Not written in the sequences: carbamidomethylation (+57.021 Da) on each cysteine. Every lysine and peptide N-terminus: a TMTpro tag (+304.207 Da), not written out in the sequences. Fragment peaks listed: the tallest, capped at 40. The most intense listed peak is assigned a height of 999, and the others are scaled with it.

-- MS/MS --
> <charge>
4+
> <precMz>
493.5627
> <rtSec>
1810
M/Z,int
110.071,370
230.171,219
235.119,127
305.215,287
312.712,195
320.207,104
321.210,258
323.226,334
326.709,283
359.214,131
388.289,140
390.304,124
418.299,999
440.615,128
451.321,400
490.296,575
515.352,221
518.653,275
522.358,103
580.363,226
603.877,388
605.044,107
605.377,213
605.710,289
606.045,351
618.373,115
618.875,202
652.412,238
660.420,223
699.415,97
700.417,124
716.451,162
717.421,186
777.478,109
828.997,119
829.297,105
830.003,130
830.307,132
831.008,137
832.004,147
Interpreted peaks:
451.32,y1 +K
580.36,y2 +E
717.42,y3 +H
359.21,y3^2
603.88,y5^2 +GK
660.42,y6^2 +L
440.62,y6^3
777.48,y8^2 +PH
518.65,y8^3
418.30,b1 +L
515.35,b2 +P
652.41,b3 +H
326.71,b3^2
699.42,y3-H2O
390.30,a1
235.12,int. PH
110.07,immonium H
305.22,cleaved tag
Likeliest peptide: LPHLGKHEK - 99%
Mods: only the fixed ones
Calculated mass: 1970.2247 Da
Precursor mass error: -1.5 ppm
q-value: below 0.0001
Order not shown by the fragments: G5-K6

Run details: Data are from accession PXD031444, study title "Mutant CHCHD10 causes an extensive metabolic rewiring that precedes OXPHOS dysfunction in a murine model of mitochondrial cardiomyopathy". The sample was taken from Mus musculus. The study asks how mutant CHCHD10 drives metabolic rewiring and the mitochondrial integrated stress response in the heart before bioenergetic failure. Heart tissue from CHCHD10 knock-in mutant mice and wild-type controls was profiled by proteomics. Experimental condition: material: heart. Proteins were cut into peptides with trypsin. Fragment spectra were generated by HCD and measured on Orbitrap Fusion Lumos.